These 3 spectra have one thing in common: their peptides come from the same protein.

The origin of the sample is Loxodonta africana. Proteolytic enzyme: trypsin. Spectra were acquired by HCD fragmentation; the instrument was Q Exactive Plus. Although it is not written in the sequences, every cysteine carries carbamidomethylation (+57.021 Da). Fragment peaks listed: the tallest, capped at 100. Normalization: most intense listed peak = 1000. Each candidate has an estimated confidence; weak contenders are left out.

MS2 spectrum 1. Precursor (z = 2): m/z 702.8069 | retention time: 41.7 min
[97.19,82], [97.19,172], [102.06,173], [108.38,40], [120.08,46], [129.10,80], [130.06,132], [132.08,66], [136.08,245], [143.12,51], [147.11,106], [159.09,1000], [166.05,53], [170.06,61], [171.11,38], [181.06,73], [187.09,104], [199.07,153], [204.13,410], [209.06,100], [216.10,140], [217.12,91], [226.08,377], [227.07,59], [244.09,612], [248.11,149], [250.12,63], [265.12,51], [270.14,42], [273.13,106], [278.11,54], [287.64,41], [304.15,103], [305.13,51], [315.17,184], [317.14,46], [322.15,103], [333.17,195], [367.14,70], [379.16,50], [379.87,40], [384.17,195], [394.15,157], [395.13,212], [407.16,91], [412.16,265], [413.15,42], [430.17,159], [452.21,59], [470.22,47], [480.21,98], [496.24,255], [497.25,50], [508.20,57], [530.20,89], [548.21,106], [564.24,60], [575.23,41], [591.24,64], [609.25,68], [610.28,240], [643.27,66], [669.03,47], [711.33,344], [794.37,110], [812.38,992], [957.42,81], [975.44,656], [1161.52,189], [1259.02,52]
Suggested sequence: ENWYTTNYEGK - very high
Identified fragments:
147.11	y1
204.13	y2
333.17	y3
496.24	y4
610.28	y5
711.33	y6
812.38	y7
975.44	y8
1161.52	y9
244.09	b2
430.17	b3
129.10	y1-H2O
315.17	y3-H2O
794.37	y7-H2O
957.42	y8-H2O
226.08	b2-H2O
227.07	b2-NH3
412.16	b3-H2O
575.23	b4-H2O
102.06	a1
216.10	a2
250.12	internal NY-CO
265.12	internal YT
278.11	internal NY
317.14	internal TTN
379.16	internal TNY
407.16	internal NYE
480.21	internal YTTN
508.20	internal TNYE
136.08	Y immonium
159.09	W immonium

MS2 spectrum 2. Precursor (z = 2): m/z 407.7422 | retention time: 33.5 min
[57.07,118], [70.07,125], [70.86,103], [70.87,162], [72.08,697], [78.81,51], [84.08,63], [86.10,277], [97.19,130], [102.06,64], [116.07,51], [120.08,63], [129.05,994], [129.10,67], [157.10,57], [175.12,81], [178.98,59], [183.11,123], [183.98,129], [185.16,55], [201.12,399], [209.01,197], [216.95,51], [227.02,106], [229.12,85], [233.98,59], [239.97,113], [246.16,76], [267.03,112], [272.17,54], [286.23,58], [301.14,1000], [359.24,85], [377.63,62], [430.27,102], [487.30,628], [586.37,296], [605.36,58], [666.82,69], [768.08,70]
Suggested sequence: EVVGALAR - very high
Identified fragments:
175.12	y1
246.16	y2
359.24	y3
430.27	y4
487.30	y5
586.37	y6
229.12	b2
102.06	a1
201.12	a2
72.08	V immonium
86.10	L/I immonium

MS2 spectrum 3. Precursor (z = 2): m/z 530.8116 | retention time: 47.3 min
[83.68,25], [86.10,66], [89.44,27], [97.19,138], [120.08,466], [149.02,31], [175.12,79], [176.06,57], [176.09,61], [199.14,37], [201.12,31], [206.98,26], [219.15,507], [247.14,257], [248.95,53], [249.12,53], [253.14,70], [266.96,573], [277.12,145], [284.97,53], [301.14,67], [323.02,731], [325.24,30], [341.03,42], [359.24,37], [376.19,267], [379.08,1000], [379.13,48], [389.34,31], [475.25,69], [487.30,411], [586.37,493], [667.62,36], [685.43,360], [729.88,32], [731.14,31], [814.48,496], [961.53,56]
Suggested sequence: VFEVVGALAR - very high
Identified fragments:
175.12	y1
359.24	y3
487.30	y5
586.37	y6
685.43	y7
814.48	y8
247.14	b2
376.19	b3
475.25	b4
219.15	a2
199.14	internal VV
249.12	internal FE-CO
277.12	internal FE
86.10	L/I immonium
120.08	F immonium

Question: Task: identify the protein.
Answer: Lipocalin/cytosolic fatty-acid binding domain-containing protein (G3UMG1).

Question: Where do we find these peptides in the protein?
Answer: ENWYTTNYEGK (94-104), VFEVVGALAR (130-139), EVVGALAR (132-139).

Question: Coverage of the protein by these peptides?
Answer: Out of 176 residues, 21; that is 12%.